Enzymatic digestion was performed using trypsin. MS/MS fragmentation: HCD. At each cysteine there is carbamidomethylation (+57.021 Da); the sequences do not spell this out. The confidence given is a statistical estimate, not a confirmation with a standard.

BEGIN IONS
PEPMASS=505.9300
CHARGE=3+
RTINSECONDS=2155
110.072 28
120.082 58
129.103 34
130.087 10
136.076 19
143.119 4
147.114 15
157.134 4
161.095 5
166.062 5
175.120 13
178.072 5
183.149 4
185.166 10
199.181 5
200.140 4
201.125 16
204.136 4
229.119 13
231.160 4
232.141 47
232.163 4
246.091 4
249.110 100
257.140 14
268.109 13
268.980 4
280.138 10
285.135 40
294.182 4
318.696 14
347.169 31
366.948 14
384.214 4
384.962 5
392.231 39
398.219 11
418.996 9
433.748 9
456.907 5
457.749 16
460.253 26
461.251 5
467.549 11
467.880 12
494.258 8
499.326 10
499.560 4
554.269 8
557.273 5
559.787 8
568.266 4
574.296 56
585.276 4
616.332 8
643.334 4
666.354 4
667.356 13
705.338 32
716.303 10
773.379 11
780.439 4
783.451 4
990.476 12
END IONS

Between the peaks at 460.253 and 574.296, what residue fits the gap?
Difference 114.043, in line with asparagine (N) (residue mass 114.043).

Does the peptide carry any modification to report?
Yes, modified as follows: deamidation on N11.

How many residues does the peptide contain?
13 amino acid residues.

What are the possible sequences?
FHLKDGIMNLN[Deamidated]GR
Certainty: 99%

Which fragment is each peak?
110.07 = H immonium, 120.08 = F immonium, 175.12 = y1, 201.13 = int(LN[Deamidated]-CO), 229.12 = int(LN[Deamidated]), 232.14 = y2, 246.09 = int(MN), 257.14 = a2, 285.14 = b2, 347.17 = y3, 398.22 = b3, 456.91 = y12 3+, 460.25 = y4, 557.27 = y5-NH3, 559.79 = y10 2+, 574.30 = y5, 616.33 = y11 2+, 705.34 = y6, 990.48 = y9